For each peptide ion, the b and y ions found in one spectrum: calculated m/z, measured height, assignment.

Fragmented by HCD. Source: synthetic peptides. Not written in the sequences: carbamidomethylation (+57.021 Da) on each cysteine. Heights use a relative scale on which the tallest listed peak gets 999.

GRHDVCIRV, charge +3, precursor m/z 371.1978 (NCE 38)
118.086 70 y1
176.098 450 b3^2+
214.130 649 b2
233.611 500 b4^2+
274.187 180 y2
283.146 20 b5^2+
351.189 470 b3
387.271 270 y3
466.216 999 b4
547.302 709 y4
565.284 60 b5
646.370 80 y5
761.397 20 y6

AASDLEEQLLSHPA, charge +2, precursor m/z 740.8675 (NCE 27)
143.081 390 b2
187.108 839 y2
230.114 120 b3
324.167 270 y3
345.140 360 b4
411.199 659 y4
458.225 280 b5
524.283 739 y5
587.267 190 b6
637.367 380 y6
647.817 80 b12^2+
716.310 100 b7
765.425 410 y7
844.368 160 b8
894.468 649 y8
957.452 260 b9
1023.511 999 y9
1070.536 140 b10
1136.595 150 y10
1251.622 190 y11
1338.654 190 y12

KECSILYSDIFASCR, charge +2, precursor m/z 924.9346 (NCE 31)
175.119 200 y1
258.145 130 b2
418.175 80 b3
422.182 140 y3
493.219 110 y4
505.208 90 b4
618.292 310 b5
640.287 290 y5
731.376 270 b6
753.371 420 y6
868.398 130 y7
894.439 140 b7
955.430 629 y8
1118.494 999 y9
1231.578 869 y10
1431.694 260 y12
1591.724 320 y13

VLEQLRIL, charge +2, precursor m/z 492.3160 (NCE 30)
132.102 40 y1
213.160 330 b2
245.186 30 y2
342.202 40 b3
370.227 30 b6^2+
401.287 100 y3
514.371 170 y4
642.430 330 y5
739.446 50 b6
771.472 999 y6
884.556 250 y7

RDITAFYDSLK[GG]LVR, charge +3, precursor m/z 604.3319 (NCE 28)
175.119 240 y1
274.187 250 y2
315.208 80 y4^2+
352.690 60 b6^2+
371.750 100 y5^2+
385.219 30 b3
387.271 310 y3
415.266 190 y6^2+
434.222 70 b7^2+
472.780 100 y7^2+
486.267 70 b4
491.735 60 b8^2+
535.251 50 b9^2+
554.311 140 y8^2+
557.304 629 b5
627.846 30 y9^2+
629.409 609 y4
704.373 999 b6
712.862 50 b11^2+
742.493 200 y5
769.404 40 b12^2+
770.430 10 y12^2+
818.938 30 b13^2+
829.525 340 y6
867.436 190 b7
944.552 460 y7
982.463 250 b8
1069.495 150 b9
1107.616 150 y8
1182.579 110 b10
1254.684 20 y9

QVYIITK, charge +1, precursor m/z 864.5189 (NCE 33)
147.113 70 y1
228.134 450 b2
248.160 270 y2
361.245 260 y3
391.198 999 b3
474.329 170 y4
504.282 410 b4
617.366 70 b5
637.392 200 y5
718.413 30 b6
736.460 30 y6

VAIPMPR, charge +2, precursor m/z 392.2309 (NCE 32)
171.113 260 b2
175.119 70 y1
250.636 160 y4^2+
272.172 160 y2
403.212 70 y3
500.265 999 y4
613.349 110 y5
684.386 110 y6

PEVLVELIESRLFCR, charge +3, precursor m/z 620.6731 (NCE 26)
227.103 450 b2
326.171 260 b3
419.721 60 y6^2+
439.255 110 b4
484.243 10 y7^2+
538.324 50 b5
540.785 40 y8^2+
597.327 90 y9^2+
661.848 300 y10^2+
667.366 30 b6
711.382 450 y11^2+
767.924 619 y12^2+
780.450 20 b7
817.458 999 y13^2+
881.980 360 y14^2+

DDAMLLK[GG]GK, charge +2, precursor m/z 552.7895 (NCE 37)
147.113 70 y1
204.134 220 y2
231.061 959 b2
302.098 999 b3
433.139 120 b4
446.272 789 y3
546.223 30 b5
559.356 639 y4
672.440 559 y5
803.481 220 y6
874.518 90 y7

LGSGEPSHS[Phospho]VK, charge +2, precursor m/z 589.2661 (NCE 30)
147.113 150 y1
171.113 270 b2
246.181 60 y2
258.145 90 b3
315.166 80 b4
367.665 160 y6^2+
413.180 60 y3
444.209 260 b5
460.697 110 y8^2+
504.213 420 y9^2+
532.724 340 y10^2+
734.323 999 y6
765.353 100 b8
920.387 100 y8
1007.419 100 y9
1064.441 170 y10

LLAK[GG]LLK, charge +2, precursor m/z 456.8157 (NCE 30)
147.113 140 y1
227.175 260 b2
260.197 70 y2
298.213 20 b3
343.732 20 y5^2+
373.281 90 y3
400.274 50 y6^2+
540.350 110 b4
615.419 120 y4
653.434 50 b5
686.456 999 y5
766.519 30 b6
799.540 320 y6

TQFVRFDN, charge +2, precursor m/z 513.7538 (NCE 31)
133.061 30 y1
230.114 440 b2
377.182 40 b3
551.257 110 y4
650.326 200 y5
779.420 20 b6
797.394 999 y6
925.453 30 y7

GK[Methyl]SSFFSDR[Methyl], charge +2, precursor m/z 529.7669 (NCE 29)
189.135 440 y1
200.139 340 b2
287.171 130 b3
304.162 20 y2
374.203 90 b4
391.194 60 y3
501.256 150 y8^2+
521.272 260 b5
538.262 180 y4
668.340 40 b6
685.330 150 y5
755.372 20 b7
772.362 300 y6
859.394 999 y7
870.399 230 b8